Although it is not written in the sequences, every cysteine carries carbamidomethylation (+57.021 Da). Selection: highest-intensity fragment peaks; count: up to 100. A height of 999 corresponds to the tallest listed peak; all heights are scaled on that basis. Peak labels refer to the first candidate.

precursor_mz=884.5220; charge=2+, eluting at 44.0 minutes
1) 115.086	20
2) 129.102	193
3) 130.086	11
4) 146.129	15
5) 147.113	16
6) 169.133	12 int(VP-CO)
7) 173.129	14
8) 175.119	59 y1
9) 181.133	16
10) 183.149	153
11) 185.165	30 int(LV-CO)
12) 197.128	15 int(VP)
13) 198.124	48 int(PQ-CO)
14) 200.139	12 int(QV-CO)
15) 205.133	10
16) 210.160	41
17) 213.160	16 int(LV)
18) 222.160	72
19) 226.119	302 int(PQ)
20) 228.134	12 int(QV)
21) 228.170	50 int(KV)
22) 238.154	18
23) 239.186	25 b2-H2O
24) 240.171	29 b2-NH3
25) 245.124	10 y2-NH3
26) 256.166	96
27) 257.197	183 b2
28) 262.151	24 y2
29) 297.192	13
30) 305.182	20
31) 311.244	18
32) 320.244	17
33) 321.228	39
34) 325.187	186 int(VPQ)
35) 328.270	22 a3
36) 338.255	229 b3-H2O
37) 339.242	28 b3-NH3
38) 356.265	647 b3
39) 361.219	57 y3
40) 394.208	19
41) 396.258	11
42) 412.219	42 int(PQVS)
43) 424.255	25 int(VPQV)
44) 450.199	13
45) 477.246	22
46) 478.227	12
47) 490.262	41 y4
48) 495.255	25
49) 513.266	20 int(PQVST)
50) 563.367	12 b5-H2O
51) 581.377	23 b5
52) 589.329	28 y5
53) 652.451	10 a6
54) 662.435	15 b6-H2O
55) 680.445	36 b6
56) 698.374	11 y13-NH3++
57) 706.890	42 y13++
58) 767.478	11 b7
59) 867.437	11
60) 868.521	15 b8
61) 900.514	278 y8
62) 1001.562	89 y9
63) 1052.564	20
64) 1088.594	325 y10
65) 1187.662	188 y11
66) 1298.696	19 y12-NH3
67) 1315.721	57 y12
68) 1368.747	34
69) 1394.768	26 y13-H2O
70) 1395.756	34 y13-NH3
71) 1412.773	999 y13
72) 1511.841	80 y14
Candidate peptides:
* KKVPQVSTPTLVEVSR - 99%
Molecular formula: C78H138N22O24; Precursor mass error: +2.3 ppm; Source protein: Albumin (ALB, P02768); Protein's organism: Homo sapiens; Residues the ladder does not order: P9-L11

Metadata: The sample derives from Homo sapiens. Experimental condition: clinical group: histologically normal; time: adult; material: rectum; extract: basic reversed-phase peptide fractionation; method: basic reversed-phase fractionation, LTQ Orbitrap Elite; fraction: 10. Dissociation method: HCD.